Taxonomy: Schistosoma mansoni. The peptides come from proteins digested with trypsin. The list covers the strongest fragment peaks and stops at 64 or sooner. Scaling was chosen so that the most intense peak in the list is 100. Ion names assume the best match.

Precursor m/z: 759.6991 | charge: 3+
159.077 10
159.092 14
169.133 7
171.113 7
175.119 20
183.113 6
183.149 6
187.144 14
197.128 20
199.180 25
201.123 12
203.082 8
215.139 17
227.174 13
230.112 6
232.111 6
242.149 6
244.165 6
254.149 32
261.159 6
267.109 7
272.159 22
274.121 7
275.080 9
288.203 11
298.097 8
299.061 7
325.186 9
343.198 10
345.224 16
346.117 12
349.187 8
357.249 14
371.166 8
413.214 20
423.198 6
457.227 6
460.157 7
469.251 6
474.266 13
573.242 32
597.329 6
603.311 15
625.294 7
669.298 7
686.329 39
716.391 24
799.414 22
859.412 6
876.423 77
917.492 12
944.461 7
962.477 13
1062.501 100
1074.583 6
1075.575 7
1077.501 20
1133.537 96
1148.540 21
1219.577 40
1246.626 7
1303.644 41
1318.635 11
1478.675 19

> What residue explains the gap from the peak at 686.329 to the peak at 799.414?
The interval measures 113.085 and matches leucine or isoleucine (L/I), residue mass 113.084.

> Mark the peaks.
413.214 y3+ +HEK, 573.242 y4+ +C[+57.0215], 962.477 y7+ +YLL, 1077.501 y8+ +D, 1148.540 y9+ +A, 1219.577 y10+ +A, 1318.635 y11+ +V, 227.174 b2+ +LL, 686.329 b6+, 799.414 b7+ +I, 1478.675 b13+, 944.461 y7-H2O+, 669.298 b6-NH3+, 199.180 a2+, 242.149 int VAA, 346.117 int C[+57.0215]GQ

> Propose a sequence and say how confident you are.
LLNC[+57.0215]GQIC[+57.0215]VAADYLLC[+57.0215]HEK, probability 0.99
Likely co-fragmented peptide: LTGLAWC[+57.0215]LEEGLR [z=2] - 175.119 y1+, 215.139 b2+, 272.159 b3+, 288.203 y2+, 345.224 y3+, 474.266 y4+, 603.311 y5+, 716.391 y6+, 876.423 y7+, 1062.501 y8+, 1133.537 y9+, 1246.626 y10+, 1303.644 y11+